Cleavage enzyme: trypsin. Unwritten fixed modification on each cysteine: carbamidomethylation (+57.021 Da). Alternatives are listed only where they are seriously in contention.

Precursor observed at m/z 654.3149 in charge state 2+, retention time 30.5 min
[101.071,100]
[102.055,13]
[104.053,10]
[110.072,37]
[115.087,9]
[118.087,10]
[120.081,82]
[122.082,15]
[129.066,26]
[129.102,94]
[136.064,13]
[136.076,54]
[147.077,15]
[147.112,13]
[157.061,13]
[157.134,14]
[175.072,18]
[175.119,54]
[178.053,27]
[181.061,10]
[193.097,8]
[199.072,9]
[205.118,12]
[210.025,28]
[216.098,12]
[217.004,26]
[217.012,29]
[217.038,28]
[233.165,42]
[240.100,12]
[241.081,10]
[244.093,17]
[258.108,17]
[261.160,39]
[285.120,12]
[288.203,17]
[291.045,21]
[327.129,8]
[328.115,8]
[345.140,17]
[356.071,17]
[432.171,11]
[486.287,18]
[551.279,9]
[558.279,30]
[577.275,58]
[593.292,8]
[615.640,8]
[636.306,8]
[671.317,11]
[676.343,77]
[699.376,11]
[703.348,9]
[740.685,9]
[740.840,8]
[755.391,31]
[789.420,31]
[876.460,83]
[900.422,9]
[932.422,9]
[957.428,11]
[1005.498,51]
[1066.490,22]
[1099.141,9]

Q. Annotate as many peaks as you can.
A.
imm(Q) 101.071
imm(E) 102.055
a2 147.077
b2-H2O 157.061
b2 175.072
y1 175.119
b3-H2O 285.120
y2 288.203
internal SQE-H2O 327.129
internal SQE 345.140
b4 432.171
y9-H2O++ 558.279
y4 577.275
y5 676.343
y6 789.420
y7 876.460
y8 1005.498

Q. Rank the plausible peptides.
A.
1) SSQESIVCELR 0.99

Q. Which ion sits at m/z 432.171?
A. Assignment for m/z 432.171: b4, i.e. the first 4 residues (SSQE), charge 1+.

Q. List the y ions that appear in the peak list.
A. y1, y2, y4, y5, y6, y7 and y8.

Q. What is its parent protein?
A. CDKN2A-interacting protein (CDKN2AIP, Q9NXV6), residues 496 to 506.

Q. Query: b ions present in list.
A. b2 and b4.